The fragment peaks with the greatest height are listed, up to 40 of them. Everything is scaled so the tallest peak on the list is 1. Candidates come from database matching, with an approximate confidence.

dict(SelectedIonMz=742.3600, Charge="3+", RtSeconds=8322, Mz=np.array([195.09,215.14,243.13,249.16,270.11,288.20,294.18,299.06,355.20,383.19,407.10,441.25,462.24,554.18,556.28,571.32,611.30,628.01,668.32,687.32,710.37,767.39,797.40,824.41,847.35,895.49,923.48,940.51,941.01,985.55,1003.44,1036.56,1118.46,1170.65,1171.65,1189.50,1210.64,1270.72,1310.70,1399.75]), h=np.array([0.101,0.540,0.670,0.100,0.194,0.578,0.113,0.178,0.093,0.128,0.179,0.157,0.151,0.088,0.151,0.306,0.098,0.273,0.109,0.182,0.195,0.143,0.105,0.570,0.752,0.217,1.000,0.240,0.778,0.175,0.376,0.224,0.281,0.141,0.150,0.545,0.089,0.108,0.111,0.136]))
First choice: GVMLTHANVIADGVC(cam)MDFFK
Probability correct: 0.99
Lower-ranked matches: n/a
Theoretical neutral mass: 2224.0479 Da
Protein's organism: Caenorhabditis elegans
Precursor neutral mass: 2224.058 Da
Order not fixed by the main ion series: G1-A7, G13-V14, F19-K20
Annotated peaks: 294.18 [y2]; 441.25 [y3]; 556.28 [y4]; 687.32 [y5]; 847.35 [y6]; 1003.44 [y8]; 1118.46 [y9]; 1189.50 [y10]; 710.37 [b7]; 824.41 [b8]; 923.48 [b9]; 462.24 [b9^2+]; 1036.56 [b10]; 215.14 [internal LT]; 407.10 [internal C(cam)MD]; 554.18 [internal C(cam)MDF]

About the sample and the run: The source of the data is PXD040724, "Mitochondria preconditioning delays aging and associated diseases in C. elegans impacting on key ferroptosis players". The sample was prepared from Caenorhabditis elegans. Recorded for this sample: material: whole worms; extract: tryptic digest of worm lysate. Protease: trypsin. Acquisition was done on Q Exactive.